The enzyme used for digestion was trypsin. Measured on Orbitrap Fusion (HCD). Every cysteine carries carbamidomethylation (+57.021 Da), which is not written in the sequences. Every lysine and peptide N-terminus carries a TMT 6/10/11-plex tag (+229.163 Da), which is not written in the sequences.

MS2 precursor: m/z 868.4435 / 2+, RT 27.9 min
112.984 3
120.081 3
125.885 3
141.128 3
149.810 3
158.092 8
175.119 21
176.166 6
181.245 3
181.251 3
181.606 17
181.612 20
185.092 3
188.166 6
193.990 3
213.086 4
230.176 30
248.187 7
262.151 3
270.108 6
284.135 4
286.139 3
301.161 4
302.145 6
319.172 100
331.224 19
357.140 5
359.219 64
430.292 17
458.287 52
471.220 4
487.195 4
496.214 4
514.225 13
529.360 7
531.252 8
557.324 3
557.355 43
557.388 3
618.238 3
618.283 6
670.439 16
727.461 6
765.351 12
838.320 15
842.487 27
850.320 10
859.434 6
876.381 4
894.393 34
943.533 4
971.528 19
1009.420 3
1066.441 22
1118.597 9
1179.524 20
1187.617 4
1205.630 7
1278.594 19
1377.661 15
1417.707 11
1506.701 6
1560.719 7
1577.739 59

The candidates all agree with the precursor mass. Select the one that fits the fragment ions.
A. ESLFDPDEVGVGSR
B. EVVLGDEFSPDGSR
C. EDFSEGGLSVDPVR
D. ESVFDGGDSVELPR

EVVLGDEFSPDGSR, listed as B. Matches (b and y ions) = 6 for A, 21 for B, 5 for C and 3 for D.

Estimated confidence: confident
Annotated peaks:
  120.08 immonium F
  158.09 y1-NH3
  175.12 y1
  185.09 internal-SP
  213.09 internal-PD
  262.15 y2
  270.11 internal-PDG
  286.14 internal-LGD
  301.16 y3-H2O
  302.15 y3-NH3
  319.17 y3
  357.14 internal-SPDG
  430.29 a2
  458.29 b2
  496.21 y9-H2O^2+
  514.23 y5-NH3
  529.36 a3
  531.25 y5
  557.36 b3
  618.28 y6
  670.44 b4
  727.46 b5
  765.35 y7
  842.49 b6
  859.43 precursor-H2O^2+
  876.38 y8-H2O
  894.39 y8
  943.53 a7
  971.53 b7
  1009.42 y9
  1066.44 y10
  1118.60 b8
  1179.52 y11
  1187.62 b9-H2O
  1205.63 b9
  1278.59 y12
  1377.66 y13
  1417.71 b11